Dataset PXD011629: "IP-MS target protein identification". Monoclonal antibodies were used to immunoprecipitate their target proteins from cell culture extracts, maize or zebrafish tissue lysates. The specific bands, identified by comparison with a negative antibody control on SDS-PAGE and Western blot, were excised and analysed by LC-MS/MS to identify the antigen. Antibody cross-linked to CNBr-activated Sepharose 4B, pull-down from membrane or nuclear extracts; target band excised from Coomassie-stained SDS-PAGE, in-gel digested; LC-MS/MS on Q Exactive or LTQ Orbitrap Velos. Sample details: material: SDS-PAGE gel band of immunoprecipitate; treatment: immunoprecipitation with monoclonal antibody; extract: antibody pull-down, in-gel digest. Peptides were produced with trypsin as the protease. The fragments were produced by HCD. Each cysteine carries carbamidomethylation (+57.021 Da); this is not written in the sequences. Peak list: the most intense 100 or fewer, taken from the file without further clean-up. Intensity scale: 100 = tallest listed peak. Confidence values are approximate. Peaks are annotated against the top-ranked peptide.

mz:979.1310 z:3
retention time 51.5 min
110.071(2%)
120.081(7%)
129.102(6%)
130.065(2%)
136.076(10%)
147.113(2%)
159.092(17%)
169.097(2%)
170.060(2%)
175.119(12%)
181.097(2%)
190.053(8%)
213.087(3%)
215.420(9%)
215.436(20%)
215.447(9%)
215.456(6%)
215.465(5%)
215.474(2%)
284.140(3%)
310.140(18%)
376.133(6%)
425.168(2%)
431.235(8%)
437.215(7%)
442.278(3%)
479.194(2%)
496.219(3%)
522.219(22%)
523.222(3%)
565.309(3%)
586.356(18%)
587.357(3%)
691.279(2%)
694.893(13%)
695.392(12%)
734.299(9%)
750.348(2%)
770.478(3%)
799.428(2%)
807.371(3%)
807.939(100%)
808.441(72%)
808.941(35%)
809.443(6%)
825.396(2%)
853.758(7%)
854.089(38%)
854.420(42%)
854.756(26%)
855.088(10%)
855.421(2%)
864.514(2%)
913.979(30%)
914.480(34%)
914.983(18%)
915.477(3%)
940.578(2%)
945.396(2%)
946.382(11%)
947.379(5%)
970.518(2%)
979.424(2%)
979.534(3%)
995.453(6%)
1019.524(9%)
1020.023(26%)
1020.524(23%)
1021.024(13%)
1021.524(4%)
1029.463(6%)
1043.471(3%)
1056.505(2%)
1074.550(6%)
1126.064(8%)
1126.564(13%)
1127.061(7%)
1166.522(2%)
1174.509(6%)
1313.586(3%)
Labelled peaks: y_1 (175.119); y_4 (442.278); y_15^2 (694.893); y_17^2 (807.939); y_19^2 (913.979); y_21^2 (1020.023); y_23^2 (1126.064); y_26^3 (854.089); b_1 (190.053); b_2 (376.133); y_17-17^2 (799.428); int(PA) (169.097); int(PD) (213.087); int(WP) (284.140); int(PPD) (310.140); int(PDPD) (425.168); int(WPPD) (496.219); int(PPDPD) (522.219); immonium W (159.092); int(PPDPD) 13C (523.222); y_15^2 13C (695.392); y_17^2 13C (808.441); y_17^2 13C2 (808.941); y_17^2 13C3 (809.443); y_26^3 13C (854.420); y_26^3 13C2 (854.756); y_26^3 13C3 (855.088); y_19^2 13C (914.480); y_19^2 13C2 (914.983); y_19^2 13C3 (915.477); y_21^2 13C (1020.524); y_21^2 13C2 (1021.024); y_21^2 13C3 (1021.524); y_23^2 13C (1126.564); y_23^2 13C2 (1127.061)
Top candidate: [Acetyl]-M[Oxidation]WPPDPDPDPDPEPAGGSRPGPAVPGLR
Posterior probability: 90%
Runners-up: none found
Mods: acetylation on the N-terminus and oxidation on M1
Chemical formula: C129H191N35O42S
Monoisotopic mass: 2934.3607 Da
Error: +3.6 ppm
Species: Homo sapiens
Neutral mass: 2934.371 Da